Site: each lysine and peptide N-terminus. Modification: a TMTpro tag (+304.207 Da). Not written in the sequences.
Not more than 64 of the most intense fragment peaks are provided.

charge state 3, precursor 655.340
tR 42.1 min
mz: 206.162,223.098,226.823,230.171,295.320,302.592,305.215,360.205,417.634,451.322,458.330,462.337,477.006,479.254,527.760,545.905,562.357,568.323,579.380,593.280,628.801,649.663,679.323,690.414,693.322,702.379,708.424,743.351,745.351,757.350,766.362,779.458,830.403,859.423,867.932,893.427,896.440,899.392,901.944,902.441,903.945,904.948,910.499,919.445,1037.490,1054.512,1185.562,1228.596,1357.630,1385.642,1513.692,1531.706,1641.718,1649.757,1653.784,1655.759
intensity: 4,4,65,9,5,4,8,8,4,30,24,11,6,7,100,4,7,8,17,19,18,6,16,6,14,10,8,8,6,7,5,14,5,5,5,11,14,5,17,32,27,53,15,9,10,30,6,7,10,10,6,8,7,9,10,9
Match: REEYGDMAEQK
Match confidence: confident, 99%
Modified residues: only the fixed ones; Molecular formula: C71[13C]14H136N18[15N]4O28S; Monoisotopic mass: 1962.9966 Da; Explained intensity: 49%; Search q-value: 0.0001; Measured neutral mass: 1962.998 Da
Fragment matches: {"305.215": "intact tag", "360.205": "b3++", "451.322": "y1", "527.760": "b6++", "579.380": "y2", "593.280": "b7++", "628.801": "b8++", "649.663": "precursor-NH3+++", "679.323": "y9-NH3++", "690.414": "y3-H2O", "693.322": "b9++", "702.379": "b3-NH3", "708.424": "y3", "743.351": "y10-H2O++", "757.350": "b10++", "779.458": "y4", "910.499": "y5", "1037.490": "b6-NH3", "1054.512": "b6", "1185.562": "b7", "1228.596": "y8-NH3", "1357.630": "y9-NH3", "1385.642": "b9", "1513.692": "b10"}

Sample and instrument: Proteins were subjected to digestion with trypsin. What were the spectra measured on? Orbitrap Fusion Lumos.